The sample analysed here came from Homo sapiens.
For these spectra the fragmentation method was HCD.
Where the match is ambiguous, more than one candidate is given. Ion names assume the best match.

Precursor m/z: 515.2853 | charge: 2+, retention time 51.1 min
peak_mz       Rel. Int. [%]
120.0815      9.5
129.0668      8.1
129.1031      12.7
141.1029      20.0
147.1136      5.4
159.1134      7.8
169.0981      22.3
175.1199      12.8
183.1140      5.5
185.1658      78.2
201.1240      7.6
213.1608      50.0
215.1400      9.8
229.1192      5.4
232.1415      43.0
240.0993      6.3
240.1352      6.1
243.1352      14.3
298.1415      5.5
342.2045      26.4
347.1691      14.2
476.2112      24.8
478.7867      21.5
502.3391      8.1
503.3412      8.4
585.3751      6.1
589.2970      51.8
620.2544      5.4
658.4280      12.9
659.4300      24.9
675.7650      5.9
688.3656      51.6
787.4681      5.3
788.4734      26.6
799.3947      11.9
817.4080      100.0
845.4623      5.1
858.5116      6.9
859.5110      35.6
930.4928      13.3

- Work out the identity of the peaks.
    817.41 y7
  185.17 a2
  589.30 y5
  688.37 y6
  213.16 b2
  232.14 y2
  342.20 b3
  476.21 y4
  243.14 internal LE
  347.17 y3
  930.49 y8
  175.12 y1
  799.39 y7-H2O
  215.14 internal LE-CO
  201.12 internal EV-CO
  229.12 internal EV

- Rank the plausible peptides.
  #1 VLEVLEDGR: 0.99
Likely also present: APAEGVLTLR [z=2] - b2 169.10, b3 240.14, y4 502.34, y6 658.43, y7 787.47, y8 858.51